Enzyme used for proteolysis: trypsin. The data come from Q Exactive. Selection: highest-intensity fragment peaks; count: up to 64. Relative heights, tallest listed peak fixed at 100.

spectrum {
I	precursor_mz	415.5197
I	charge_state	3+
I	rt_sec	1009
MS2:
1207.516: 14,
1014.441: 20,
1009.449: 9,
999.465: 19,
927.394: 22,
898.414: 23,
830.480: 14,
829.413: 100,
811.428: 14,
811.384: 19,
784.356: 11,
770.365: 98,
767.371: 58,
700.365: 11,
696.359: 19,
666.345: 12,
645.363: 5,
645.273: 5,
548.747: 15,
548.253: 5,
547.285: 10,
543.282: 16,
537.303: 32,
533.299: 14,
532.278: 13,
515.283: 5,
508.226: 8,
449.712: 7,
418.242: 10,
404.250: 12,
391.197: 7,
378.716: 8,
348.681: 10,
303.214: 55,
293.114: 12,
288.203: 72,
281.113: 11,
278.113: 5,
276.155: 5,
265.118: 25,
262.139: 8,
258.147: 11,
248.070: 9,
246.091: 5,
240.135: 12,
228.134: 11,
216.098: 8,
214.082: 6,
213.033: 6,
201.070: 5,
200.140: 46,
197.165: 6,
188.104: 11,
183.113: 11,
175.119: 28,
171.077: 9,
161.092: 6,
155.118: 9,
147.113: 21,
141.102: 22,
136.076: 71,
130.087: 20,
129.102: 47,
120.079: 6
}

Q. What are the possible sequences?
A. MNTSDYEKEK
Chance of being right: 0.99

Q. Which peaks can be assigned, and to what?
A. y1 (147.113), y2 (276.155), y3 (404.250), y4 (533.299), y5 (696.359), y5 2+ (348.681), y6 (811.384), y7 (898.414), y7 2+ (449.712), y8 (999.465), b2 (246.091), y1-H2O (129.102), y1-NH3 (130.087), y2-H2O (258.147), y4-H2O (515.283), y9-H2O 2+ (548.253), y9-NH3 2+ (548.747), imm. Y (136.076)
Likely interfering peptide: NISC[+57.0215]GYEDKR (3+, m/z 414.52): y1 (175.119), b2 (228.134), y2 (303.214), y3 (418.242), y4 (547.285), y6 (767.371), y7 (927.394)